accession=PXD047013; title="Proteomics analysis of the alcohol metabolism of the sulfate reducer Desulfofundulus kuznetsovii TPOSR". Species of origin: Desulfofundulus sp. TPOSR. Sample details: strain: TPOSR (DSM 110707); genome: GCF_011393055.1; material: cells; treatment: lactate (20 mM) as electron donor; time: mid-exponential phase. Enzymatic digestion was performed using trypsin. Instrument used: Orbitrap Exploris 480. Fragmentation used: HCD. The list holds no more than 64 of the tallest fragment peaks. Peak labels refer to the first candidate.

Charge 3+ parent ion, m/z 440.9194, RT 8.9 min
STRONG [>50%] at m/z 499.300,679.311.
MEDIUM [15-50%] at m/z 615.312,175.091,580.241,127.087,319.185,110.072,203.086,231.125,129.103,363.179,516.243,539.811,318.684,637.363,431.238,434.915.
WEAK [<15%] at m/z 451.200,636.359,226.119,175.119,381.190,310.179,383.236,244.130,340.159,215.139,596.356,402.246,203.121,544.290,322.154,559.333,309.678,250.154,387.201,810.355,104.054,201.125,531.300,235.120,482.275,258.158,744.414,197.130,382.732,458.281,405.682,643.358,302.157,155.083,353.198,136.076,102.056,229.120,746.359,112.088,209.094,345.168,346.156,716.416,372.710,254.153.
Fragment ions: y1 = 175.12, y4 = 431.24, y5 = 559.33, y8 2+ = 458.28, y9 2+ = 539.81, y10 2+ = 596.36, y9-NH3 2+ = 531.30, b4-H2O = 544.29, b5-H2O = 643.36, b6-H2O = 744.41, b6-H2O 2+ = 372.71, a1 = 102.06, a2 = 215.14, precursor-H2O 3+ = 434.92, R-NH3 immonium = 112.09, Y immonium = 136.08
Best match: EIYRVTKGQAR 0.90
Formula: C57H97N19O17
Error: +4.1 ppm
Explained intensity: 13%
Cleavages seen: 6 of 10
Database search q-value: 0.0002
Order not fixed by the main ion series: R4-T6, G8-A10
Another precursor seems to contribute: AMVEEM[Oxidation]R (2+, m/z 441.20): b2 = 203.09, b3 = 302.16, y2 = 322.15, y3 = 451.20, y4 = 580.24, y5 = 679.31, y6 = 810.36